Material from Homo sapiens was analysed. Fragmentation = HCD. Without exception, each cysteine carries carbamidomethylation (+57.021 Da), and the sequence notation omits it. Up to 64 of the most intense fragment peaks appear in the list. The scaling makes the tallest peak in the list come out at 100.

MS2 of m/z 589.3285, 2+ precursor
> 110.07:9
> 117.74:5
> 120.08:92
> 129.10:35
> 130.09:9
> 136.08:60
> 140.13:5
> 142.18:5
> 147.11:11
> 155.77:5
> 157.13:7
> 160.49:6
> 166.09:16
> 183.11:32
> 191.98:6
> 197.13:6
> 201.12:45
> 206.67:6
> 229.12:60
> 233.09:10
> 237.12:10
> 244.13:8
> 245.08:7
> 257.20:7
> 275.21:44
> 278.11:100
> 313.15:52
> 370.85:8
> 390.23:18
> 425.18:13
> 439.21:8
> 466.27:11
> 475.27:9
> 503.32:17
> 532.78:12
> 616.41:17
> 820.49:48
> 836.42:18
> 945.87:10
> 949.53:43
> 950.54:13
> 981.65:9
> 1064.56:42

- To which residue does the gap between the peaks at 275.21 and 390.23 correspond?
  Measured gap 115.02 versus residue mass 115.03: a match to aspartate (D).

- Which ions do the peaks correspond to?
  y1 at 147.11, y2 at 275.21, y3 at 390.23, y4 at 503.32, y5 at 616.41, y7 at 820.49, y8 at 949.53, y8++ at 475.27, y9 at 1064.56, y9++ at 532.78, b2 at 229.12, y1-H2O at 129.10, y1-NH3 at 130.09, y2-H2O at 257.20, y8-H2O++ at 466.27, a2 at 201.12, int DK at 244.13, int DE at 245.08, Imm-F at 120.08

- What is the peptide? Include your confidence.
  LDEGFLLDKK
How sure: 0.99

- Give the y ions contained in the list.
  y1, y2, y3, y4, y5, y7, y8 and y9.

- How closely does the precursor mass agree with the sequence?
  A theoretical m/z of 589.3268 puts the error at +2.9 ppm.